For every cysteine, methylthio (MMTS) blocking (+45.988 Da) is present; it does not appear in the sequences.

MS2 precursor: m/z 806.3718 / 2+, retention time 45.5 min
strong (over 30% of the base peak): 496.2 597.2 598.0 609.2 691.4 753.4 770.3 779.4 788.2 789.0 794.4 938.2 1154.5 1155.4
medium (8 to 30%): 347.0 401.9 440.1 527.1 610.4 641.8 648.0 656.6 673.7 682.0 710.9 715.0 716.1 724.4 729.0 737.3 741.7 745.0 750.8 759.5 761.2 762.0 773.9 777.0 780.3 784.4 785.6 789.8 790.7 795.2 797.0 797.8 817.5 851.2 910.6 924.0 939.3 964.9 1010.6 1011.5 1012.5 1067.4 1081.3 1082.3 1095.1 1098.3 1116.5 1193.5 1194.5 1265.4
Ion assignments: {"347.0": "y3", "440.1": "b4-H2O", "496.2": "y4", "527.1": "b5-H2O", "609.2": "y5", "641.8": "y11++", "691.4": "y12++", "737.3": "y6", "761.2": "b7", "938.2": "y8", "1067.4": "y9", "1116.5": "b10", "1154.5": "y10", "1155.4": "y10 isotope", "1265.4": "b11"}
Assignment: ETVQSESNQICLSK
Conf.: very strong
Competing matches: n/a
Modified residues: only the fixed ones
Theoretical neutral mass: 1610.7280 Da
Bonds covered: 10 of 13
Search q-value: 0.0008

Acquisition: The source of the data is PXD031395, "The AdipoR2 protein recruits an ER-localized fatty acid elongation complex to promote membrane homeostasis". The study covers Caenorhabditis elegans and Homo sapiens. Recorded for this sample: material: whole worms; genotype: HA::PAQR-2 (endogenous tag); extract: anti-HA immunoprecipitate; method: Orbitrap Fusion, CID ion trap. The peptides result from digestion with trypsin. Fragmentation mode: CID. Fragments were measured at unit resolution, so match them within 0.5 m/z.